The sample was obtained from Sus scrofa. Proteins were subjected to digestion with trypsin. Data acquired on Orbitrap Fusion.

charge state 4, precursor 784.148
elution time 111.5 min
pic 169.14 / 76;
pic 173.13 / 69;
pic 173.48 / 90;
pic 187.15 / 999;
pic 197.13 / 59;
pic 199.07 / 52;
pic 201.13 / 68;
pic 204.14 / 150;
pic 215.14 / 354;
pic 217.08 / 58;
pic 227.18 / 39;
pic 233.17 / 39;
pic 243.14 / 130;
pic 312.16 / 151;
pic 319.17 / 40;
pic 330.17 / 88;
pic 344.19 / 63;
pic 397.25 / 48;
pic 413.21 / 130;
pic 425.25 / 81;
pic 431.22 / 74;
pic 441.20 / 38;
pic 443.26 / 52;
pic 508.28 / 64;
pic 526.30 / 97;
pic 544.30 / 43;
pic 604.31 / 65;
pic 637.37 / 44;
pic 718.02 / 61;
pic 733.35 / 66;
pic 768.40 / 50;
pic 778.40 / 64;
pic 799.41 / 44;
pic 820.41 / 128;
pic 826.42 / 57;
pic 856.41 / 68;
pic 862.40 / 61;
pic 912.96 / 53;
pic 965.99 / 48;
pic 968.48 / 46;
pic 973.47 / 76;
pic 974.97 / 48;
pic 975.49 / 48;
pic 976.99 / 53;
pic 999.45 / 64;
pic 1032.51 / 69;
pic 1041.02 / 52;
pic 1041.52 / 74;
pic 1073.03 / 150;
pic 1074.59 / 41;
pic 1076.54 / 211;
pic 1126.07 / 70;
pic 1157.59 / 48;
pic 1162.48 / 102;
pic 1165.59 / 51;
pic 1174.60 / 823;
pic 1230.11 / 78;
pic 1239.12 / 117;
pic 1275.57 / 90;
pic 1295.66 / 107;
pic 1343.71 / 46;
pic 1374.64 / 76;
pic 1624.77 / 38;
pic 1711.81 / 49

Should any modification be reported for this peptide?
Yes. Modification(s): dioxidation on M19.

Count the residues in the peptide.
Residue count: 28.

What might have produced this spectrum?
TIESILEPVAQQISHLVIM[Dioxidation]HEEGEVDGK
Certainty: fairly confident, 90%

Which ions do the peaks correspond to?
187.15 (a2); 1174.60 (y21^2+); 215.14 (b2); 1076.54 (y19^2+); 312.16 (int. IES-H2O); 204.14 (y2); 413.21 (b4-H2O); 243.14 (int. IE); 1239.12 (y22^2+); 1295.66 (y23^2+); 1162.48 (y10); 526.30 (b5-H2O); 1275.57 (y11); 330.17 (int. IES); 1230.11 (y22-H2O^2+); 1374.64 (y12); 1041.52 (y18^2+ 13C); 431.22 (b4); 1126.07 (y20^2+); 173.13 (int. SI-CO); 1032.51 (y18-NH3^2+); 856.41 (y15^2+); 201.13 (int. SI); 733.35 (y7); 604.31 (y6); 999.45 (y9); 344.19 (b3); 862.40 (y8); 718.02 (y19^3+); 197.13 (b2-H2O); 217.08 (int. ES); 826.42 (y22^3+); 912.96 (y16^2+); 976.99 (y17^2+); 1041.02 (y18^2+); 199.07 (int. ES-H2O); 443.26 (int. IESI); 1165.59 (y21-H2O^2+); 1711.81 (y15); 968.48 (y17-NH3^2+); 544.30 (b5); 319.17 (y3); 227.18 (int. IL)

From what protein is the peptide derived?
Vinculin (VCL, P26234), residues 8 to 35 (other genes whose proteins hold it: 4).

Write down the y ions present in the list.
y2, y3, y6, y7, y8, y9, y10, y11, y12, y15, y16, y17, y18, y19, y20, y21, y22 and y23.

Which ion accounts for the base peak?
You are looking at a2 at m/z 187.15, which corresponds to the first 2 residues (TI), charge 1+, minus CO.